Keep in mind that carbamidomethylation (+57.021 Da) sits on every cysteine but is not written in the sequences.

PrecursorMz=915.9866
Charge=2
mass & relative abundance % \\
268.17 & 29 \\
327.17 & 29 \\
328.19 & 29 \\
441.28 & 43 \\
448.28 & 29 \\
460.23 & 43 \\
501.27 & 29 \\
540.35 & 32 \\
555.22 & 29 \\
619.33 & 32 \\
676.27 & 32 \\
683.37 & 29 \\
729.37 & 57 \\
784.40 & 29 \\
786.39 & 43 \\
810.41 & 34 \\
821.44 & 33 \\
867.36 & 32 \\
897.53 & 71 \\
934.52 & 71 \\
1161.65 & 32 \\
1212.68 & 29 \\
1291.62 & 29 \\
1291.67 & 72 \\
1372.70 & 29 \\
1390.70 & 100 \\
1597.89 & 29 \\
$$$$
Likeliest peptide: DVLIVEDIIDSGNTLSK
Est. probability: 90%
PTMs: none
Elemental formula: C79H135N19O30
Monoisotopic mass: 1829.9622 Da
Precursor mass error: -2.0 ppm
Share of listed intensity explained: 26%
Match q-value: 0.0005
Species: Escherichia coli
Order taken from the database: D1-L3, E6-D7, I8-S11, G12-N13, T14-K17
Fragment ions: b3 328.19, y4 448.28, y6 619.33, b7 784.40, y12 1291.62, y13-H2O 1372.70, y13 1390.70

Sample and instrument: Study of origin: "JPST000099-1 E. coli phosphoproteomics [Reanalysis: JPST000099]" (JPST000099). Species of origin: Escherichia coli. Protease used: trypsin. MS used: TripleTOF 5600.